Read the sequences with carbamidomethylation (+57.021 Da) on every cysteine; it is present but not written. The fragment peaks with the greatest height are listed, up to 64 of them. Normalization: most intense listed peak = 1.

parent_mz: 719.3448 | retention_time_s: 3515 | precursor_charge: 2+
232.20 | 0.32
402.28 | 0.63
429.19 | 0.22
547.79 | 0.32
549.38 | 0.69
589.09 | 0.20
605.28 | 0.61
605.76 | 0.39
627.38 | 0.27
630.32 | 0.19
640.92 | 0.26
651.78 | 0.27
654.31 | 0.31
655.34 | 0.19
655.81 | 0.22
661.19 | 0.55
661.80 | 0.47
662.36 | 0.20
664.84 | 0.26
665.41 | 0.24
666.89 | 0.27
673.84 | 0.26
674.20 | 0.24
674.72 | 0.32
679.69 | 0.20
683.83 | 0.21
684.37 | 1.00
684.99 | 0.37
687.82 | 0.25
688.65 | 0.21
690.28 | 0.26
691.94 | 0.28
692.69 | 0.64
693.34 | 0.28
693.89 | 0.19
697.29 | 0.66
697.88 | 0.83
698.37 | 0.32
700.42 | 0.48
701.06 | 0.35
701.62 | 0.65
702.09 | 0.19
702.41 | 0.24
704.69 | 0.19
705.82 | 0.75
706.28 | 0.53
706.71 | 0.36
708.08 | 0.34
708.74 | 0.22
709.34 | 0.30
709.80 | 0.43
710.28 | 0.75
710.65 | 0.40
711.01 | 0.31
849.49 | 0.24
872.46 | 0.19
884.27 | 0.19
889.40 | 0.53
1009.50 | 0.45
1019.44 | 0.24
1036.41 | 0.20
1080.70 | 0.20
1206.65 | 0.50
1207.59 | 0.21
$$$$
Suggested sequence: DIEACSNVFGLGR
Confidence in the match: secure
Modifications: only the fixed ones
Molecular formula: C60H96N18O21S
Theoretical neutral mass: 1436.6718 Da
Intensity explained: 28%
Cleavages seen: 8 of 12
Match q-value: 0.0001
Source protein: AT4g22610/F7K2_190 (At4g22610, Q9SUV8)
Species: Arabidopsis thaliana
Observed mass: 1436.675 Da
What each peak is: {"710.28": "precursor-H2O²⁺", "549.38": "y5", "402.28": "y4", "605.28": "y11²⁺", "889.40": "b8", "1206.65": "b11", "661.80": "y12²⁺", "1009.50": "y9", "232.20": "y2", "1019.44": "b9-NH3", "849.49": "y8", "429.19": "b4", "1207.59": "b11+i", "1036.41": "b9", "1080.70": "y10", "872.46": "b8-NH3"}

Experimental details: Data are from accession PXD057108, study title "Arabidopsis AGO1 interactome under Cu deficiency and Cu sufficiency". In terms of species, the sample is from Arabidopsis thaliana. Protease used: trypsin. The instrument was Orbitrap Fusion, and the fragmentation method was CID. Fragment m/z values are accurate only to about 0.5.